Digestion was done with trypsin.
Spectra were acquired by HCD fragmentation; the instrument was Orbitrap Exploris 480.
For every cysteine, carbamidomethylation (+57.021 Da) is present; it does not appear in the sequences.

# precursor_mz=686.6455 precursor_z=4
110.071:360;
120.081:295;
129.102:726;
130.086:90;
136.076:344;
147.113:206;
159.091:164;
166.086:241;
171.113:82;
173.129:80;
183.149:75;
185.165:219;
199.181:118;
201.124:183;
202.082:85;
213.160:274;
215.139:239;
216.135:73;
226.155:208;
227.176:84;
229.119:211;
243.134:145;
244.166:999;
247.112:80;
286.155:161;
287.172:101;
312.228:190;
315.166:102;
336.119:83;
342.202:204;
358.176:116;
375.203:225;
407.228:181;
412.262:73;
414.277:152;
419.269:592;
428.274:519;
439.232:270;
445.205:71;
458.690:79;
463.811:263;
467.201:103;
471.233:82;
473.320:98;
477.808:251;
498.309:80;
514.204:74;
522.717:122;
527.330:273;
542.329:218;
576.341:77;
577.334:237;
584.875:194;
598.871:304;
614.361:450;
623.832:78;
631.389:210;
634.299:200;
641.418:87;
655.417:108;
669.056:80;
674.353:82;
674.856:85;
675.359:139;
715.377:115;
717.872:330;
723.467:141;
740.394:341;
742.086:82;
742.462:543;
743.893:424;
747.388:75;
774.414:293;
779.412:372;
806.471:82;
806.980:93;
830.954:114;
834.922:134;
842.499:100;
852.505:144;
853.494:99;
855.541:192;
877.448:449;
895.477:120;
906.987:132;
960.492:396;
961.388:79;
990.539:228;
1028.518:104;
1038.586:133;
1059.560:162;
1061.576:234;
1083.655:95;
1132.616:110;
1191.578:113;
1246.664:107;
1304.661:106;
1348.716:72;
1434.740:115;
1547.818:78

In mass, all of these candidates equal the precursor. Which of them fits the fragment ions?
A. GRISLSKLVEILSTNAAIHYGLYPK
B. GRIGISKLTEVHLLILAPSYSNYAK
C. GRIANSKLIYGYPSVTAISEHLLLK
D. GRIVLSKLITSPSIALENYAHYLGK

It's A: GRISLSKLVEILSTNAAIHYGLYPK.

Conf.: 99%
Fragment ions: {"110.071": "immonium H", "129.102": "y1-H2O", "130.086": "y1-NH3", "136.076": "immonium Y", "147.113": "y1", "171.113": "int(GL)", "173.129": "int(IS-CO)", "185.165": "int(LV-CO)", "199.181": "int(IL-CO)", "201.124": "int(IS)", "213.160": "int(LV)", "215.139": "int(EI-CO)", "216.135": "int(SK)", "226.155": "y2-H2O", "227.176": "int(IL)", "229.119": "int(VE)", "243.134": "int(EI)", "244.166": "y2", "342.202": "int(LVE)", "407.228": "y3", "419.269": "b8-H2O^2", "428.274": "b8^2", "439.232": "y7^2", "471.233": "int(IHYG)", "477.808": "b9^2", "527.330": "b5", "542.329": "b10^2", "577.334": "y5", "598.871": "b11^2", "614.361": "b6", "623.832": "y11^2", "655.417": "b12^2", "674.353": "y12^2", "674.856": "y12^2+i", "675.359": "y12^2+2i", "717.872": "y13^2", "740.394": "y6", "742.086": "b21^3", "742.462": "b7", "774.414": "y14^2", "806.471": "b15^2", "806.980": "b15^2+i", "830.954": "y15^2", "855.541": "b8", "877.448": "y7", "895.477": "y16^2", "990.539": "y8", "1061.576": "y9", "1083.655": "b10", "1132.616": "y10", "1246.664": "y11", "1434.740": "y13", "1547.818": "y14"}